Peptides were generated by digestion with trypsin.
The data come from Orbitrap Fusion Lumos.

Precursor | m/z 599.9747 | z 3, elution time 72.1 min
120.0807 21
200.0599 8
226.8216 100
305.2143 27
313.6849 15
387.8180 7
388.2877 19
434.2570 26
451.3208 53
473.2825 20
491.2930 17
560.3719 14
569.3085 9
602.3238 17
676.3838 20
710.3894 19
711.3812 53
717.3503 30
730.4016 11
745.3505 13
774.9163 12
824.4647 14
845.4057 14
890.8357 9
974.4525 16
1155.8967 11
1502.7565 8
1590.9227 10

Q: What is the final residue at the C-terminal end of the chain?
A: Arginine, written R.

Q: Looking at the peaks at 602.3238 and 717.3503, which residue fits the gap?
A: The gap comes to 115.0265. The residue that fits is aspartate (D), residue mass 115.0269.

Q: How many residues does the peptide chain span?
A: A total of 13 residues.

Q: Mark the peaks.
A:
y5	473.2825
y6	602.3238
y7	717.3503
y8	845.4057
y9	974.4525
b1	491.2930
b3	711.3812
b4	824.4647
cleaved tag	305.2143

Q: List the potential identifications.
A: (+304.21)-WYGLEQDEGALGR
Confidence: 0.99
Other possibilities: none

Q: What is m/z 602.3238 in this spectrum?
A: m/z 602.3238 corresponds to y6, i.e. the last 6 residues (EGALGR), charge 1+.